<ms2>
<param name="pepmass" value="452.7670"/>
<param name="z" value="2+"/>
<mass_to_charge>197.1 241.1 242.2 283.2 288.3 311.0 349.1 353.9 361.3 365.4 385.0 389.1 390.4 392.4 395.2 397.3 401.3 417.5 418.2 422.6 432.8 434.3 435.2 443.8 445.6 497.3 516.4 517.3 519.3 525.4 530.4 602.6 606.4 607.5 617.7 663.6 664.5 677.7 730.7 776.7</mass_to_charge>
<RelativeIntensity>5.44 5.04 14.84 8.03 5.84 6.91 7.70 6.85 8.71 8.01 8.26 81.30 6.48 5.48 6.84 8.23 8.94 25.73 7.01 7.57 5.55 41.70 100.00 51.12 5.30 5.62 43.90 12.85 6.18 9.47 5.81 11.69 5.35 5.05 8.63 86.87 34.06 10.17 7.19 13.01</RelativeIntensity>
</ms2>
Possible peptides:
#1 GALFDLLR - 0.99
Molecular formula: C42H69N11O11 | Monoisotopic mass: 903.5178 Da | Error: +1.8 ppm | Explained intensity: 53% | Backbone bonds with an ion: 6 of 7 | Precursor neutral mass: 903.519 Da
Matched peaks:
ion	m/z
b3	242.2
y2	288.3
a4	361.3
y6²⁺	389.1
y3	401.3
p-H2O²⁺	443.8
y4	516.4
y4+i	517.3
b6	617.7
y5	663.6
y5+i	664.5
b7	730.7
y6	776.7

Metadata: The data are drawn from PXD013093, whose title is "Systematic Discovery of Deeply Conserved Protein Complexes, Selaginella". In terms of species, the sample is from Selaginella moellendorffii. Co-fractionation mass spectrometry of a native protein extract from the spike moss Selaginella moellendorffii to discover conserved protein complexes. One extract from green tissue was separated by size exclusion chromatography and by a triple-column ion exchange series, and each fraction was analysed by LC-MS/MS. Sample details: run type: fraction series; material: green tissue; extract: native protein extract, size exclusion chromatography; fraction: SEC fraction 12. Peptides were produced with trypsin as the protease. Acquisition was done on Orbitrap Fusion Lumos. Expect fragment mass errors of up to 0.5 m/z.